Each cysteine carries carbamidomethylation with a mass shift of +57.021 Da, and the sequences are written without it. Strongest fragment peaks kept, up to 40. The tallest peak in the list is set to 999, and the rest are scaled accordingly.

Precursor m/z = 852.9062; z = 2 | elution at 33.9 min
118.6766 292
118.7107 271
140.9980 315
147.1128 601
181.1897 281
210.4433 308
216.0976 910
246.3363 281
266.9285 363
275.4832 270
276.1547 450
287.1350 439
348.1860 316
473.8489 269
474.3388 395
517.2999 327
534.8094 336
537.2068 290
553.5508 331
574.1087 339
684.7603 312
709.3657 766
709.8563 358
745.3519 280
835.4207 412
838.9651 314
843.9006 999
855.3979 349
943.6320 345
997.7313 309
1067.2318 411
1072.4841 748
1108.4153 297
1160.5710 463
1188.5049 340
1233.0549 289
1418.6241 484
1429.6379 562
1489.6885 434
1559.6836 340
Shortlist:
1) SQAEEAGERTEGALEK - 0.90
Mods: none | Chemical formula: C68H113N21O30 | Monoisotopic mass: 1703.7962 Da | Backbone bonds with an ion: 6 of 15 | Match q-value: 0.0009 | Organism: Marchantia polymorpha | Residues whose order the peaks leave open: S1-Q2, A6-E11, G12-L14
Labelled peaks: 147.11 -> y1, 276.15 -> y2, 517.30 -> y5, 1160.57 -> y11, 1489.69 -> y14, 745.35 -> y14(2+), 216.10 -> b2, 287.14 -> b3, 1188.50 -> b11, 1429.64 -> b14, 843.90 -> prec-H2O(2+)

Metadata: Species of origin: Marchantia polymorpha. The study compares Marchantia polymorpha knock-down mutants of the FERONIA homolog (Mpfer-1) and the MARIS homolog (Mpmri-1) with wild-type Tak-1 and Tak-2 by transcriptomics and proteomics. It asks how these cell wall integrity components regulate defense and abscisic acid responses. Recorded for this sample: run type: fraction series; material: thallus with rhizoids; pooled conditions: Tak-1, Tak-2, Mpfer-1, Mpmri-1; extract: strong cation exchange fractionation; fraction: SCX fraction 6. Digestion protease: trypsin. Tandem mass spectra were obtained on Q Exactive Plus by means of HCD fragmentation.